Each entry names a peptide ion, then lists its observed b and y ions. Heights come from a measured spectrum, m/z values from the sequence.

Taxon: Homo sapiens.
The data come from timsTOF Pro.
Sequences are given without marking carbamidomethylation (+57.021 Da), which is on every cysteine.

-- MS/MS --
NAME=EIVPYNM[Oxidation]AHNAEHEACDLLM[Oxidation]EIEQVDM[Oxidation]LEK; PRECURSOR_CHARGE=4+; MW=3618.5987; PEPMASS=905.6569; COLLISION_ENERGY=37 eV
243.134 | 56% <b2>
342.202 | 45% <b3>
389.239 | 41% <y3>
504.239 | 100% <y8²⁺>
536.250 | 37% <b9²⁺>
536.275 | 26% <y4>
560.781 | 62% <y9²⁺>
651.302 | 19% <y5>
750.370 | 45% <y6>
755.362 | 48% <y12²⁺>
878.429 | 12% <y7>
941.896 | 29% <b16²⁺>
999.409 | 30% <b17²⁺>
1007.471 | 18% <y8>
1049.473 | 34% <y17²⁺>
1055.952 | 46% <b18²⁺>
1112.494 | 56% <b19²⁺>
1118.003 | 42% <y18²⁺>
1120.555 | 25% <y9>
1249.598 | 51% <y10>
1250.532 | 41% <b21²⁺>

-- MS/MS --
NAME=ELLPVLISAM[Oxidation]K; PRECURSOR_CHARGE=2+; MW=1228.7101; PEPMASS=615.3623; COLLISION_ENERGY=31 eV
243.134 | 60% <b2>
294.148 | 62% <y2>
356.218 | 68% <b3>
365.185 | 15% <y3>
452.217 | 61% <y4>
552.339 | 18% <b5>
565.301 | 70% <y5>
678.385 | 18% <y6>
777.454 | 35% <y7>
778.507 | 17% <b7>
874.507 | 100% <y8>
987.591 | 16% <y9>

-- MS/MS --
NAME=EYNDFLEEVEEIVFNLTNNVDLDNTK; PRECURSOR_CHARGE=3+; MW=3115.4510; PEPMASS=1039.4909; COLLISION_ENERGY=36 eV
362.203 | 74% <y3>
705.341 | 44% <y6>
918.453 | 56% <y8>
1040.421 | 100% <b8>
1133.543 | 49% <y10>

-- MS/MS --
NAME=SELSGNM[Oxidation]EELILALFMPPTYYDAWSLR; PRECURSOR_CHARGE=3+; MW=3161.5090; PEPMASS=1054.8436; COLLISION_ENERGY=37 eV
375.235 | 100% <y3>
684.833 | 44% <y11²⁺>
750.353 | 52% <y12²⁺>
910.442 | 26% <y7>
993.383 | 51% <b9>
1106.467 | 52% <b10>
1368.658 | 23% <y11>
1499.699 | 19% <y12>

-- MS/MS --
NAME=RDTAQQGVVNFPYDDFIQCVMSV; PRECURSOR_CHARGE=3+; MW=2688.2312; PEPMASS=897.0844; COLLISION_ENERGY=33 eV
272.135 | 38% <b2>
336.159 | 38% <y3>
478.251 | 45% <b9²⁺>
535.273 | 47% <b10²⁺>
572.279 | 24% <b5>
595.258 | 38% <y5>
608.807 | 100% <b11²⁺>
700.337 | 30% <b6>
723.316 | 27% <y6>
738.865 | 16% <b13²⁺>
757.359 | 19% <b7>
836.400 | 26% <y7>
856.427 | 26% <b8>
955.496 | 16% <b9>
983.968 | 46% <b17²⁺>
1047.998 | 29% <b18²⁺>
1069.538 | 20% <b10>
1128.013 | 34% <b19²⁺>
1177.547 | 19% <b20²⁺>
1216.607 | 21% <b11>
1243.067 | 22% <b21²⁺>